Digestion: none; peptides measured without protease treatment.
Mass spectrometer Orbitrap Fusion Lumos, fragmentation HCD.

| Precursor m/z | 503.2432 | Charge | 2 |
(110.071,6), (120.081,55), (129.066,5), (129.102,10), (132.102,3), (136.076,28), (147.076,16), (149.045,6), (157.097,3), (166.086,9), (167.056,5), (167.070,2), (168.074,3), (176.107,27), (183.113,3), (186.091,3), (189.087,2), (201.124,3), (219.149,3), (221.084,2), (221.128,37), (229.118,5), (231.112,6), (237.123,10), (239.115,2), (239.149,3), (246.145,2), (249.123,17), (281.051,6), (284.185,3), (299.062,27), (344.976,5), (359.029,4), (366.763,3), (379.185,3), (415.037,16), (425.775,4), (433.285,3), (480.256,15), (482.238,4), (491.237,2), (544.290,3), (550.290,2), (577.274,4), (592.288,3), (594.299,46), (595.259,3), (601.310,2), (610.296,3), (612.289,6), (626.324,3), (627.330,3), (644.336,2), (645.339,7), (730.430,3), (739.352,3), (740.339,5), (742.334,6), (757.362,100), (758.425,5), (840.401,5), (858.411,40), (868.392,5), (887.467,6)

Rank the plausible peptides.
FTYNGRTF, secure

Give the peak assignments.
m/z 120.081: immonium F
m/z 136.076: immonium Y
m/z 166.086: y1
m/z 221.128: a2
m/z 231.112: b2-H2O
m/z 249.123: b2
m/z 379.185: y6++
m/z 480.256: y4
m/z 491.237: int(YNGR)
m/z 577.274: y5-NH3
m/z 594.299: y5
m/z 739.352: b6
m/z 740.339: y6-NH3
m/z 757.362: y6
m/z 840.401: b7
m/z 858.411: y7

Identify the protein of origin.
Fibronectin (FN1, P02751), residues 364 to 371.

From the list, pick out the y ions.
y1, y4, y5, y6 and y7.

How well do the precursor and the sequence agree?
We calculate m/z 503.2431, so the error is +0.3 ppm.

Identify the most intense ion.
For m/z 757.362, the assignment is y6: the last 6 residues (YNGRTF), charge 1+.